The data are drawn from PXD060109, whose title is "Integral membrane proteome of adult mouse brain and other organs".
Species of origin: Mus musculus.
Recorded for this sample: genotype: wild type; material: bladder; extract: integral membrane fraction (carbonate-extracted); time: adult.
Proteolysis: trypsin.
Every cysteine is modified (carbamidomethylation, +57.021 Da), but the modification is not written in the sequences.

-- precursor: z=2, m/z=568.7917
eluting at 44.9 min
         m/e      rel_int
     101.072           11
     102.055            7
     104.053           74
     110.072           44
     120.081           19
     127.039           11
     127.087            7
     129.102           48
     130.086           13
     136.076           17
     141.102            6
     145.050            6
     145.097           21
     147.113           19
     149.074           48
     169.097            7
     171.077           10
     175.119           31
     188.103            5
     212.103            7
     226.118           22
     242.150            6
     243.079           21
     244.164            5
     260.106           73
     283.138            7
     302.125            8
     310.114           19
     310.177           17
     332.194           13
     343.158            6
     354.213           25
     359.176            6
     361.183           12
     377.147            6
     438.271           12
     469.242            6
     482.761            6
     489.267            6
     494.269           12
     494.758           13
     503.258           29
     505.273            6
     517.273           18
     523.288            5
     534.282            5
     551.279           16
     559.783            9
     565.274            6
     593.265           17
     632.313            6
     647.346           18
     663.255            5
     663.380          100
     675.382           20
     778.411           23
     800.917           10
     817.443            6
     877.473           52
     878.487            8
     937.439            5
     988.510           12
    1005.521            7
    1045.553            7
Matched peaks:
imm. Q	101.072
imm. M	104.053
y1-18	129.102
y1-17	130.086
imm. Y	136.076
y1	147.113
internal-PQ	226.118
b2-17	243.079
b2	260.106
y2	310.177
y5(2+)	332.194
internal-QVD	343.158
internal-PQK	354.213
b3	359.176
y3	438.271
internal-DPQK	469.242
y8-18(2+)	494.269
y8-17(2+)	494.758
internal-PQKY	517.273
precursor-18(2+)	559.783
y5	663.380
y6	778.411
y7	877.473
y8-17	988.510
y8	1005.521
First choice: MQVDPQKYK
Confidence: 99%
Modifications: none | Elemental formula: C50H81N13O15S | Precursor error: -0.6 ppm | Cleavages seen: 7 of 8 | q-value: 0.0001 | Measured neutral mass: 1135.569 Da | Order not shown by the fragments: P5-Q6